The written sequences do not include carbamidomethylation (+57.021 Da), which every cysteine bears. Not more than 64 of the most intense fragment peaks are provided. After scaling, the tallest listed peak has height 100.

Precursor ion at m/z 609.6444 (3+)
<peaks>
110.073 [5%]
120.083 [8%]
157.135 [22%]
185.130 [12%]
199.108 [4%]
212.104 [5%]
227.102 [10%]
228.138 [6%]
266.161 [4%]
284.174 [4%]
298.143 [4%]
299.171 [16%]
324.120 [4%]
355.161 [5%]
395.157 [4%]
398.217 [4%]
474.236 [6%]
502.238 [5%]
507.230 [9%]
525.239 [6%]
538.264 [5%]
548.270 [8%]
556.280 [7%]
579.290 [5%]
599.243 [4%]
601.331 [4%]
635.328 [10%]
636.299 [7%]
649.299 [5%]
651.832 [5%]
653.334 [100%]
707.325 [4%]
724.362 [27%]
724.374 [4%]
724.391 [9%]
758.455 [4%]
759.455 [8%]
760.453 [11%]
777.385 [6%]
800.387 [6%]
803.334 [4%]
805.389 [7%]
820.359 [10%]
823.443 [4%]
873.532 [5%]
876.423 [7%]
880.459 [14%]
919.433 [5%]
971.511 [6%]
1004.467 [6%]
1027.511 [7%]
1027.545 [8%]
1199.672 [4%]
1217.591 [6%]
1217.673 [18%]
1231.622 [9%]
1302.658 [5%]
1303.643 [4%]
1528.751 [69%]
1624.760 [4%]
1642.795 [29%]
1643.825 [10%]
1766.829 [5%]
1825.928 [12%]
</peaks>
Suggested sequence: AINPEAGFFGVAPGTNHK (high)
Modified residues: none
Molecular formula: C83H123N23O24
Error: +0.1 ppm
Intensity explained: 65%
Cleavages seen: 12 of 17
Residues whose order the peaks leave open: A1-I2, P4-E5, A12-P13, G14-T15, H17-K18
Annotated peaks: [(110.073, "immonium H"), (120.083, "immonium F"), (157.135, "a2"), (185.130, "b2"), (199.108, "int(PE-CO)"), (212.104, "int(NP)"), (227.102, "int(PE)"), (266.161, "y2-H2O"), (284.174, "y2"), (299.171, "b3"), (355.161, "int(PEAG)"), (398.217, "y3"), (507.230, "int(PGTNH)"), (538.264, "y5-H2O"), (548.270, "y16³⁺"), (556.280, "y5"), (579.290, "y11-NH3²⁺"), (635.328, "y6-H2O"), (636.299, "b7-NH3"), (649.299, "int(PEAGFF)"), (651.832, "y13²⁺"), (653.334, "b7"), (724.374, "y7"), (800.387, "b8"), (823.443, "y8"), (880.459, "y9"), (1004.467, "b10"), (1027.545, "y10"), (1231.622, "y12"), (1302.658, "y13"), (1528.751, "y15"), (1624.760, "y16-H2O"), (1642.795, "y16")]

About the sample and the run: Derived from Taenia hydatigena. The proteins underwent trypsin digestion. Run on TripleTOF 5600.